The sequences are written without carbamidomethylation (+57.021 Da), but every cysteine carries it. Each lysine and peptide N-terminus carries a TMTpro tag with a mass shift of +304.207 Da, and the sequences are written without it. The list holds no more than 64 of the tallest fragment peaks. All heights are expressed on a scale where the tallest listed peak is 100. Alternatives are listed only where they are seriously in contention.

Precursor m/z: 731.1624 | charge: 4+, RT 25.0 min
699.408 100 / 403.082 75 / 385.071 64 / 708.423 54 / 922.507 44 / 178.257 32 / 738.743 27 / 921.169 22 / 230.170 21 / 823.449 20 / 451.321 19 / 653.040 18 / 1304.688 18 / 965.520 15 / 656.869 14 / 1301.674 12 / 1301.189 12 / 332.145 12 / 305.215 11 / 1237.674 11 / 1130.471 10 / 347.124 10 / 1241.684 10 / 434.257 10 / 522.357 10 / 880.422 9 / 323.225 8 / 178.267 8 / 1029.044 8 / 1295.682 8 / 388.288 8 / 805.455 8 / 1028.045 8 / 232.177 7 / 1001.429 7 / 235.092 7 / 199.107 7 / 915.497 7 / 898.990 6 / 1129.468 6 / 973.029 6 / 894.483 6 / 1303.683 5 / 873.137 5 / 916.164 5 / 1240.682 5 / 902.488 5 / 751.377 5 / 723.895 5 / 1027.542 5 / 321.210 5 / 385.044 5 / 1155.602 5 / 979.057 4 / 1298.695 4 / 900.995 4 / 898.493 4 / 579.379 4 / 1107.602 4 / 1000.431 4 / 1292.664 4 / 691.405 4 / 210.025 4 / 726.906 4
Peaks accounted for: tag ion 305.215, b1 434.257, y1 451.321, y2 522.357, b9(3+) 653.040, b6(2+) 656.869, y4 708.423, precursor-NH3(4+) 726.906, b12(3+) 738.743, b4 751.377, y10(2+) 805.455, y5 823.449, b5 880.422, y6 894.483, internal-PKDAAD 902.488, y7 965.520, b9(2+) 979.057, b12(2+) 1107.602, b6-NH3 1295.682
Top candidate: ESTEEKPKDAADGEAK, probability 99%
Modified residues: only the fixed ones; Molecular formula: C101[13C]28H213N23[15N]8O43; Precursor mass error: +2.4 ppm; Intensity explained: 29%; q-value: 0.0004; Source protein: Brain acid soluble protein 1 (Basp1, Q91XV3); Species: Mus musculus; Observed mass: 2920.620 Da; Order not shown by the fragments: S2-E4, P7-D9, G13-E14

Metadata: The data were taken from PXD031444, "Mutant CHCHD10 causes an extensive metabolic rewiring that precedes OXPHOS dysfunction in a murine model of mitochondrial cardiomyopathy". The specimen is from Mus musculus. Sample conditions: material: heart. Protease used: trypsin. Recorded with HCD fragmentation (instrument: Orbitrap Fusion Lumos).